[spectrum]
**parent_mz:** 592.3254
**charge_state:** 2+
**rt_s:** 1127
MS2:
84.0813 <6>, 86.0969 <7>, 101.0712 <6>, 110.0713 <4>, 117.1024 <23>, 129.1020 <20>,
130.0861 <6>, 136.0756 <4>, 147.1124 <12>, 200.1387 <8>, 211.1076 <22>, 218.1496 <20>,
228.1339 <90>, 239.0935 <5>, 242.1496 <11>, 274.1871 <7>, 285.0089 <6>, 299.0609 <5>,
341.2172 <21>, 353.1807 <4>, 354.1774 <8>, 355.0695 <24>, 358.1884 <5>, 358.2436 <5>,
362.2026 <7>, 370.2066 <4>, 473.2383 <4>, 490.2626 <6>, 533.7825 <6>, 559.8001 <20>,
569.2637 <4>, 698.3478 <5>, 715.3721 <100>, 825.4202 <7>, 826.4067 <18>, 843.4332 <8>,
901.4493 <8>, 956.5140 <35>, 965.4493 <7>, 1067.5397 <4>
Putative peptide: VQLQPQQSQK
Certainty: very high, 99%
Other candidates: -
Precursor error: +0.5 ppm
Share of listed intensity explained: 75%
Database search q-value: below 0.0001
Species: Nasonia vitripennis
Observed mass: 1182.636 Da
Matched peaks:
147.11  y1
362.20  y3
490.26  y4
715.37  y6
358.19  y6++
843.43  y7
956.51  y8
228.13  b2
341.22  b3
129.10  y1-H2O
130.09  y1-NH3
473.24  y4-NH3
698.35  y6-NH3
825.42  y7-H2O
826.41  y7-NH3
1067.54  y9-NH3
533.78  y9-H2O++
211.11  b2-NH3
200.14  a2
242.15  internal-QL
354.18  internal-QPQ
370.21  internal-QLQ
569.26  internal-PQQSQ
84.08  imm. K-NH3
86.10  imm. L/I
101.07  imm. Q

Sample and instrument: Organism of origin: Nasonia vitripennis. The digest was prepared with trypsin. Measured on Q Exactive HF.